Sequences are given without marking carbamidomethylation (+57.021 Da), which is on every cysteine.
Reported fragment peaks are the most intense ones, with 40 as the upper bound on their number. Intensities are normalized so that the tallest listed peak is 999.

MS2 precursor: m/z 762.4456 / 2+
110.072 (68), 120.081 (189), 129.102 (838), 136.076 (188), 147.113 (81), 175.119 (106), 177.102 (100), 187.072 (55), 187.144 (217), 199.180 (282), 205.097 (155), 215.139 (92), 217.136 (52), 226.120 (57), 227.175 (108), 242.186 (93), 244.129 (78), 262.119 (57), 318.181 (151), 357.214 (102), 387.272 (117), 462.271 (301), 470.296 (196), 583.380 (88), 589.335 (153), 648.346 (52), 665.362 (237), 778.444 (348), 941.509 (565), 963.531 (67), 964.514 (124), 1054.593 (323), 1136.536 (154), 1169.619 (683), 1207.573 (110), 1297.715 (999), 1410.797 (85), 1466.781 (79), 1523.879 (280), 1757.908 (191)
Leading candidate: LLKDLYLYDVLR - 0.99
Chemical formula: C73H118N16O19
Monoisotopic mass: 1522.8759 Da
Mass error: +0.5 ppm
Explained intensity: 59%
Backbone bonds with an ion: 9 of 11
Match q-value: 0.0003
Measured neutral mass: 1522.877 Da
Order taken from the database: Y8-D9, V10-L11
Fragment ions: y10 (1297.72), y9 (1169.62), y7 (941.51), y6 (778.44), y8 (1054.59), a2 (199.18), parent (1523.88), y5 (665.36), b4 (470.30), immonium Y (136.08), y3 (387.27), b2 (227.18), y1 (175.12), internal LKD (357.21), internal LK (242.19), b5 (583.38), y11 (1410.80), internal KD (244.13)

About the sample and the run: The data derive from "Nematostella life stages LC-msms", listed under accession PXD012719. The sample was obtained from Nematostella vectensis. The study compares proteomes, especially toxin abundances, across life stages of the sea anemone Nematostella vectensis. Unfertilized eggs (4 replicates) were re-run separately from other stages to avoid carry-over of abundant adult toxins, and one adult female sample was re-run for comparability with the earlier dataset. Protein cleavage by trypsin. The mass spectrometer used for acquisition was Q Exactive. Peaks come from MaxQuant's processed lists, in which most multiply charged fragments are given as 1+.